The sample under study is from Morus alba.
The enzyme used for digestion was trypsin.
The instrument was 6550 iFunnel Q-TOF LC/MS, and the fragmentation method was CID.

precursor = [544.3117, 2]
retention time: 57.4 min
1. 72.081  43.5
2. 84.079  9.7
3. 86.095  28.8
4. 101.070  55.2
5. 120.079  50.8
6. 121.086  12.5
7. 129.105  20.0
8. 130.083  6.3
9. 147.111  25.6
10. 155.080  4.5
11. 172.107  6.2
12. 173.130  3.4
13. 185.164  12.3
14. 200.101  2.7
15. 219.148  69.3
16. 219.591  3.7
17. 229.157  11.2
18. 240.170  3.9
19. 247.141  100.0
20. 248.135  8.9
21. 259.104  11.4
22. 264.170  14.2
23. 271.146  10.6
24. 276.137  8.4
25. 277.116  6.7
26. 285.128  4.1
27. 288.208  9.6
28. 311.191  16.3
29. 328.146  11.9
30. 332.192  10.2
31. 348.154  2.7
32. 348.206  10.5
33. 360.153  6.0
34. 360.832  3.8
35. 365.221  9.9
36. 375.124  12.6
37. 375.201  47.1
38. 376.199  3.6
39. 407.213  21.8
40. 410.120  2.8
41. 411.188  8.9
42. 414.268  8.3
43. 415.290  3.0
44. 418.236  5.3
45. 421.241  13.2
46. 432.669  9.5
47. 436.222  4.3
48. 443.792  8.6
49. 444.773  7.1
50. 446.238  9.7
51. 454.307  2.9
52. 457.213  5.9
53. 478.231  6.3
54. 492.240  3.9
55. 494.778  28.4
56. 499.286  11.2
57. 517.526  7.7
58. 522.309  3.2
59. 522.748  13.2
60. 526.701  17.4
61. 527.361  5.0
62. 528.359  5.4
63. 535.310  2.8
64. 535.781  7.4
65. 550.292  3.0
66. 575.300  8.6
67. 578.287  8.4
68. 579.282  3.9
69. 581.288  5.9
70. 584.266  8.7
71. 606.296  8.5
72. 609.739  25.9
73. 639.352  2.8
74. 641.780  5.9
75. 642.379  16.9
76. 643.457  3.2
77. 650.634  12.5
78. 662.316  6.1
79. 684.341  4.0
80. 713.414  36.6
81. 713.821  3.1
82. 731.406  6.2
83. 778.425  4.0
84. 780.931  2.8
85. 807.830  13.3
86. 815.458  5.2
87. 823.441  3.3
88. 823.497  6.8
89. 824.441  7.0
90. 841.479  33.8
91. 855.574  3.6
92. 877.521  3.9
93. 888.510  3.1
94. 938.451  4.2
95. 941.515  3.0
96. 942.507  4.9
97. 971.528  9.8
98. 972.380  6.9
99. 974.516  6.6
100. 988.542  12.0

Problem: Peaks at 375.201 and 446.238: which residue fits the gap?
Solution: A gap of 71.037 fits alanine (A), residue mass 71.037.

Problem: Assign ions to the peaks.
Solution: y1 +K at 147.111 | y4 +PGL at 414.268 | y5 +L at 527.361 | y6 +D at 642.379 | y7 +A at 713.414 | y8 +Q at 841.479 | y8^2+ at 421.241 | y9 +F at 988.542 | y9^2+ at 494.778 | b2 +VF at 247.141 | b3 +Q at 375.201 | b4 +A at 446.238 | b9 at 941.515 | y7-H2O^2+ at 348.206 | y8-NH3 at 824.441 | y9-NH3 at 971.528 | a2 at 219.148 | p-H2O^2+ at 535.310 | internal PG at 155.080 | internal QA-CO at 172.107 | internal QA at 200.101 | imm(V) at 72.081 | imm(L/I) at 86.095 | imm(Q) at 101.070 | imm(F) at 120.079

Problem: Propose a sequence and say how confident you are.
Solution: VFQADLPGLK
Estimated probability: 99%

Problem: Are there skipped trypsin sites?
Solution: None.

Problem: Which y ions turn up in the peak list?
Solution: y1, y4, y5, y6, y7, y8 and y9.

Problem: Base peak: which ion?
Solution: Peak at m/z 247.141, assigned b2: the first 2 residues (VF), charge 1+.

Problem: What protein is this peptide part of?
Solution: SHSP domain-containing protein (L484_006031, W9QE91, Morus notabilis), residues 61 to 70; the same sequence is also encoded elsewhere (other genes: 2).